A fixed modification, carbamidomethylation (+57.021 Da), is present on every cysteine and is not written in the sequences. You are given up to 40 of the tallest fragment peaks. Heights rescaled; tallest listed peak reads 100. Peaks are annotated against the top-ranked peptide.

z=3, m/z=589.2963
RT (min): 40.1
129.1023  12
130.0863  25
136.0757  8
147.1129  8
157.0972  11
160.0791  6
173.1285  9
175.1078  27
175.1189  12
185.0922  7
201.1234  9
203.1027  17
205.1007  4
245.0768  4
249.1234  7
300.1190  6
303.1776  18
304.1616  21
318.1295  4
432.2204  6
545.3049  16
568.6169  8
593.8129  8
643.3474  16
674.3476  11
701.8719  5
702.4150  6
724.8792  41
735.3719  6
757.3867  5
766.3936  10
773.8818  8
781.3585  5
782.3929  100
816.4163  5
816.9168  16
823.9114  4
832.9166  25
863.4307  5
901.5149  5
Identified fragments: y1 175.12; y2 303.18; y3 432.22; y4 545.30; y5 674.35; y9 2+ 593.81; y10 2+ 643.35; y11 2+ 724.88; y12 2+ 782.39; y13 2+ 832.92; b2 203.10; b3 318.13; y12-NH3 2+ 773.88; y13-H2O 2+ 823.91; b2-H2O 185.09; b3-H2O 300.12; a2 175.11; imm Y 136.08
Proposed sequence: TTDYVRENLELEQR
P(correct): 99%
Chemical formula: C74H120N22O28 | Calculated mass: 1764.8642 Da | Share of listed intensity explained: 64% | Cleavages seen: 10 of 13 | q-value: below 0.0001 | Neutral mass: 1764.867 Da

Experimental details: Organisms in this study: Sulfurospirillum multivorans and Sulfurospirillum cavolei NBRC 109482. Sample details: material: cells; extract: crude extract, short SDS gel cleanup. The digest was prepared with trypsin. Acquired on Orbitrap Fusion with HCD.